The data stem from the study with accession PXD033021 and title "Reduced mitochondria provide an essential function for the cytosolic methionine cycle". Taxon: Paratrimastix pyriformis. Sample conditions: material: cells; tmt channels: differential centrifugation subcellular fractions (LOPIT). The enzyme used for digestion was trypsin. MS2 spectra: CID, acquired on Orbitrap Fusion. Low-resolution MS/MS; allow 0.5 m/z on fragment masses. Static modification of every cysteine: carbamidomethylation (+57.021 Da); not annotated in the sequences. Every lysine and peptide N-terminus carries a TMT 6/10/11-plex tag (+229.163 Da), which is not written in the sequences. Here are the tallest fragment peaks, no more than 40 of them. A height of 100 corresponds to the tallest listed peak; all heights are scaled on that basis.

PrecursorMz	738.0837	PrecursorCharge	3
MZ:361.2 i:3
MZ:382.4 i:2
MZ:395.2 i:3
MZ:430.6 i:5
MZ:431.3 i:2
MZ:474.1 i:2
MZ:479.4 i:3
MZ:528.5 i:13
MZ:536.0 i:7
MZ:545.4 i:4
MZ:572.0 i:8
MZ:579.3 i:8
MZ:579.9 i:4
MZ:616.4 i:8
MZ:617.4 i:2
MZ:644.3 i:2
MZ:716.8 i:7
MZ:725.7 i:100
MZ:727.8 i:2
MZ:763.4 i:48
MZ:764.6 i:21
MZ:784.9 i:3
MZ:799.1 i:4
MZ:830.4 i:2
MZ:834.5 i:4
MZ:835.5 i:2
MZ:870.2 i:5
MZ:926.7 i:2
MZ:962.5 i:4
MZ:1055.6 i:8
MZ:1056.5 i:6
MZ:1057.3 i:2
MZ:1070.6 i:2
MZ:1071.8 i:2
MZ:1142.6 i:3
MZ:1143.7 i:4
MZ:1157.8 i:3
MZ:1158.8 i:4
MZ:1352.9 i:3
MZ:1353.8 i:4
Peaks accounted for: 361.2: y(3), 474.1: y(4), 545.4: y(5), 644.3: y(6), 830.4: y(7), 1055.6: y(9), 528.5: y(9)^2, 1142.6: y(10), 572.0: y(10)^2, 1352.9: y(12), 725.7: y(13)^2, 799.1: y(14)^2, 616.4: b(4), 763.4: b(5), 1070.6: b(8), 1157.8: b(9), 579.3: b(9)^2, 784.9: b(12)^2, 834.5: b(13)^2, 870.2: b(14)^2, 926.7: b(15)^2, 617.4: b(4)+i, 764.6: b(5)+i, 1056.5: y(9)+i
Peptide matches:
1) SISVFPPLSPQWVALADR, very high
Mods: only the fixed ones
Error: +1.7 ppm
Explained intensity: 82%
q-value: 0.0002
Source protein: Uncharacterized protein (PAPYR_4684, A0ABQ8UPE0)
Residues: 30-47
Organism: Paratrimastix pyriformis